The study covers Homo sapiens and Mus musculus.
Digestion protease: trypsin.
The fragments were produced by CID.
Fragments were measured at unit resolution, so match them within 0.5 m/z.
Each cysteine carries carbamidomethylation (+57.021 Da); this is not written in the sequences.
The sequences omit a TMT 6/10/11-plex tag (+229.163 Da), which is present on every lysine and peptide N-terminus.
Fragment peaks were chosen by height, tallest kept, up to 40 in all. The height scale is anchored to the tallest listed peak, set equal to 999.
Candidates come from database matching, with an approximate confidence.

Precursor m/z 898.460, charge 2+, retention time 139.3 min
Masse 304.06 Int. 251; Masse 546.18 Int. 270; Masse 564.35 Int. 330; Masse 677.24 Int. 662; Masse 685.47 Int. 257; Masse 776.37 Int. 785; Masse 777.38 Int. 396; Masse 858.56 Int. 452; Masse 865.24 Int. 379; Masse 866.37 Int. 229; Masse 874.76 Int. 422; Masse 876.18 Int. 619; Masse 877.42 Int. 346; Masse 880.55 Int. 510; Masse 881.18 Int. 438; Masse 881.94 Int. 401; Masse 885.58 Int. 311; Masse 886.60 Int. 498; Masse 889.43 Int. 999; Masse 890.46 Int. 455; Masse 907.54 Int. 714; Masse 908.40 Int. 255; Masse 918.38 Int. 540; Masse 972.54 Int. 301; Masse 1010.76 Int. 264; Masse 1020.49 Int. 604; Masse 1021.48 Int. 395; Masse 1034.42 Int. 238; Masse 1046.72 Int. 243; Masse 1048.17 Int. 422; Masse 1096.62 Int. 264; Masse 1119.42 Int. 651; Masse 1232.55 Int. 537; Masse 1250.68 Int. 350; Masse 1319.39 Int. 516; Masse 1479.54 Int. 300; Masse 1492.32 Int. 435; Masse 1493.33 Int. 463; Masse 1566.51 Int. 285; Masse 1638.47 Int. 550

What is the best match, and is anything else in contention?
1. SCSIVMLTELEER (99%)

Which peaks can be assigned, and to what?
  304.06 y2
  546.18 y4 or b3-18
  564.35 b3
  677.24 b4
  776.37 y6 or b5
  907.54 b6
  908.40 b6 iso1
  1020.49 y8
  1021.48 y8 iso1
  1119.42 y9
  1232.55 y10
  1250.68 b9
  1319.39 y11
  1479.54 y12

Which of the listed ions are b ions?
b3, b4, b6 and b9.

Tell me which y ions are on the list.
y2, y8, y9, y10, y11 and y12.